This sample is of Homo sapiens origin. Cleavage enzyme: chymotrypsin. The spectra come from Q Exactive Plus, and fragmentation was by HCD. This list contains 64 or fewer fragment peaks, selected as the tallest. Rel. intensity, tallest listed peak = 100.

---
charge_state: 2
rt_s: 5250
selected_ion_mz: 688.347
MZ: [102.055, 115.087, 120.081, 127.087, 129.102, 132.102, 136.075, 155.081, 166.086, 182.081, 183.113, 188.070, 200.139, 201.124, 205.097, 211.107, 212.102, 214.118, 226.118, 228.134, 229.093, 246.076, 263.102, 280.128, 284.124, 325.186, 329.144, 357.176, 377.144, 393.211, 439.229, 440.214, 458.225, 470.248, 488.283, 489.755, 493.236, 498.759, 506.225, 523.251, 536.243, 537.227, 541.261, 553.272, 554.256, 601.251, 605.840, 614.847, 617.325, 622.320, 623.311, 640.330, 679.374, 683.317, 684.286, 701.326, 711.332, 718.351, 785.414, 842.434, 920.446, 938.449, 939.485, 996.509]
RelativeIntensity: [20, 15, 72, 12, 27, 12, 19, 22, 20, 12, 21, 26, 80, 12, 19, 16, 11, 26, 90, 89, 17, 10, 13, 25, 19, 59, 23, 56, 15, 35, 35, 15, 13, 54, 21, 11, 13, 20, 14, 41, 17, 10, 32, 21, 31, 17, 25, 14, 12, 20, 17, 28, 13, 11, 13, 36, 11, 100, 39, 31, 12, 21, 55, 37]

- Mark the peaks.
  102.055 E immonium; 120.081 F immonium; 166.086 y(1); 200.139 a(2); 211.107 b(2)-NH3; 228.134 b(2); 263.102 y(2)-NH3; 280.128 y(2); 325.186 int VPQ; 357.176 b(3); 377.144 y(3)-NH3; 439.229 int PQVN; 440.214 b(4)-H2O; 458.225 b(4); 493.236 y(4); 541.261 b(5)-H2O; 553.272 int PQVNN; 640.330 b(6)-H2O; 701.326 y(6)-NH3; 718.351 y(6)

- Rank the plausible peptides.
  NLETTVPQVNNF [0.99]